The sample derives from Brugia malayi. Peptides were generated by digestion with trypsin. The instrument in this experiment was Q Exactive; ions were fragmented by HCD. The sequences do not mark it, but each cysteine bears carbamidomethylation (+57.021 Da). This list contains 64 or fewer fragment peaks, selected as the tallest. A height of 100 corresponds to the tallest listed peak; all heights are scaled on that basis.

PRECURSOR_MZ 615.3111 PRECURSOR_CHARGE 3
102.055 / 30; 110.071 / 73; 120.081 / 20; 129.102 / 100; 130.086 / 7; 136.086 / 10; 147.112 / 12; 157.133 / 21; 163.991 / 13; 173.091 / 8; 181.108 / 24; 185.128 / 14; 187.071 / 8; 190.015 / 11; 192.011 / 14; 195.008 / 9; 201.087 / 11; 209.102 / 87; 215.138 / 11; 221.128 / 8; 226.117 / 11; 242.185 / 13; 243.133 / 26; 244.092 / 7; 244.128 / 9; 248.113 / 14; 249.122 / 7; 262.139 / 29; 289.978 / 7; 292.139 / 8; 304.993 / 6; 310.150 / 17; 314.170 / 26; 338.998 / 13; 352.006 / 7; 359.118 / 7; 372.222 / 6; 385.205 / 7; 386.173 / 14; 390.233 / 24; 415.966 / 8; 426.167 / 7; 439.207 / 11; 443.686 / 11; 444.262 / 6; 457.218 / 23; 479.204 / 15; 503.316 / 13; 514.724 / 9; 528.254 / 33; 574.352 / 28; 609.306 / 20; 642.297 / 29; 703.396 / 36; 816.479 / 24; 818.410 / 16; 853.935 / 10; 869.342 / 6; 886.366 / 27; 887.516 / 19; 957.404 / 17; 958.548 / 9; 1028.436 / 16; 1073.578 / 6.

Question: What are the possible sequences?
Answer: HATFANEDAALEALKDK [almost certain, 99%]

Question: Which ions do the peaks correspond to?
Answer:
- 147.112: y(1)
- 262.139: y(2)
- 390.233: y(3)
- 503.316: y(4)
- 574.352: y(5)
- 703.396: y(6)
- 816.479: y(7)
- 887.516: y(8)
- 444.262: y(8)++
- 958.548: y(9)
- 1073.578: y(10)
- 818.410: y(15)++
- 853.935: y(16)++
- 209.102: b(2)
- 310.150: b(3)
- 457.218: b(4)
- 528.254: b(5)
- 642.297: b(6)
- 386.173: b(7)++
- 886.366: b(8)
- 443.686: b(8)++
- 957.404: b(9)
- 479.204: b(9)++
- 1028.436: b(10)
- 514.724: b(10)++
- 129.102: y(1)-H2O
- 130.086: y(1)-NH3
- 244.128: y(2)-H2O
- 372.222: y(3)-H2O
- 292.139: b(3)-H2O
- 439.207: b(4)-H2O
- 869.342: b(8)-NH3
- 181.108: a(2)
- 609.306: prec-H2O+++
- 157.133: internal AL-CO
- 173.091: internal AT
- 185.128: internal AL
- 187.071: internal DA
- 201.087: internal EA
- 215.138: internal LE-CO
- 221.128: internal TF-CO
- 242.185: internal LK
- 243.133: internal LE
- 244.092: internal NE
- 249.122: internal TF
- 314.170: internal ALE
- 359.118: internal NED
- 385.205: internal AALE
- 102.055: immonium E
- 110.071: immonium H
- 120.081: immonium F

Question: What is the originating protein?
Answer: Fatty-acid and retinol-binding protein 1 (far-1, Q93142), residues 60 to 76; it is shared, with other genes numbering 1.

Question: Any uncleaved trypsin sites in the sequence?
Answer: Count: 1. Location: after K15.